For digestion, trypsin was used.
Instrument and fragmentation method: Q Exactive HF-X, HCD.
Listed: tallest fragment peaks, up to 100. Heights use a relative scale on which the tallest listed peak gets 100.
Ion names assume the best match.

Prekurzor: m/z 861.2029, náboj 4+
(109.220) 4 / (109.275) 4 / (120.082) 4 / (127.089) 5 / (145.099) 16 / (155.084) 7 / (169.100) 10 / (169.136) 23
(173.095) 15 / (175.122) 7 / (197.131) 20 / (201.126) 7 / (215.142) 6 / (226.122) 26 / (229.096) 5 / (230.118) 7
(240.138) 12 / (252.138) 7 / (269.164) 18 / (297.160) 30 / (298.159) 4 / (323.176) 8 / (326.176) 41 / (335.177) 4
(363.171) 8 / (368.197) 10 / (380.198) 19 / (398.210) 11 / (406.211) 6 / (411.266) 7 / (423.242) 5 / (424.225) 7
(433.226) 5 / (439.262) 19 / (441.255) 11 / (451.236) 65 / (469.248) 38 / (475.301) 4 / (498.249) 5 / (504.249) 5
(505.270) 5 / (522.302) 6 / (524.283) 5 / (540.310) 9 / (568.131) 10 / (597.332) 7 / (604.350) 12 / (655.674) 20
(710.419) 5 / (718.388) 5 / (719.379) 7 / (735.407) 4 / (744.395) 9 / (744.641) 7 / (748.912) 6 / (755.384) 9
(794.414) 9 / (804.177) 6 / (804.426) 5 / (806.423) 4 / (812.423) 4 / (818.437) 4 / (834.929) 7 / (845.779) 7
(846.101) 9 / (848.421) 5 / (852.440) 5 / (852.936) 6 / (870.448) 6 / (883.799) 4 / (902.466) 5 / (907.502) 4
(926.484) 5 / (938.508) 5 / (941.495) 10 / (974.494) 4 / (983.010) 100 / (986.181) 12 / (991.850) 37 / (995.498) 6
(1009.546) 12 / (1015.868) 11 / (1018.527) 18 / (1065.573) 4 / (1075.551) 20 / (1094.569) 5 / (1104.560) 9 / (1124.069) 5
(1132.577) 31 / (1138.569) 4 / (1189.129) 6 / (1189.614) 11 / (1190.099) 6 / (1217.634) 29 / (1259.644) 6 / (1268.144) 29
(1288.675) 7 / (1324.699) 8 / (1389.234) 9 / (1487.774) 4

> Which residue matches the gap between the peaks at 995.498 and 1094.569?
A gap of 99.071 fits valine (V), residue mass 99.068.

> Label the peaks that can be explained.
175.122 -> y1 | 475.301 -> y4 | 604.350 -> y5 | 719.379 -> y6 | 848.421 -> y7 | 995.498 -> y8 | 498.249 -> y8++ | 1094.569 -> y9 | 748.912 -> y12++ | 806.423 -> y13++ | 834.929 -> y14++ | 870.448 -> y15++ | 983.010 -> y17++ | 655.674 -> y17+++ | 1018.527 -> y18++ | 1075.551 -> y19++ | 1132.577 -> y20++ | 755.384 -> y20+++ | 1189.129 -> y21++ | 1217.634 -> y22++ | 1268.144 -> y23++ | 845.779 -> y23+++ | 1324.699 -> y24++ | 926.484 -> y25+++ | 991.850 -> y27+++ | 173.095 -> b2 | 230.118 -> b3 | 398.210 -> b5 | 469.248 -> b6 | 794.414 -> b9 | 907.502 -> b10 | 1065.573 -> b12 | 974.494 -> y17-NH3++ | 1124.069 -> y20-NH3++ | 1259.644 -> y23-NH3++ | 155.084 -> b2-H2O | 380.198 -> b5-H2O | 451.236 -> b6-H2O | 1288.675 -> b26-H2O++ | 145.099 -> a2 | 441.255 -> a6 | 169.100 -> internal PA | 169.136 -> internal PV-CO | 197.131 -> internal PV | 215.142 -> internal IT | 226.122 -> internal PQ | 229.096 -> internal NN | 240.138 -> internal PAA | 297.160 -> internal APQ | 326.176 -> internal PVE | 368.197 -> internal APQA | 439.262 -> internal PVEI | 540.310 -> internal PVEIT | 597.332 -> internal PVEITG | 120.082 -> imm F

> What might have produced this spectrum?
TAGPAAPVEITGLNNAPQAGDRFVVFEDEKTAR, probability 99%

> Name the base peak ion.
m/z 983.010 = y17++; the last 17 residues (PQAGDRFVVFEDEKTAR), charge 2+.

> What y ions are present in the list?
y1, y4, y5, y6, y7, y8, y9, y12, y13, y14, y15, y17, y18, y19, y20, y21, y22, y23, y24, y25 and y27.

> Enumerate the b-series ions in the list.
b2, b3, b5, b6, b9, b10 and b12.

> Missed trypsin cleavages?
The enzyme failed to cut after R22 and K30, giving a count of 2.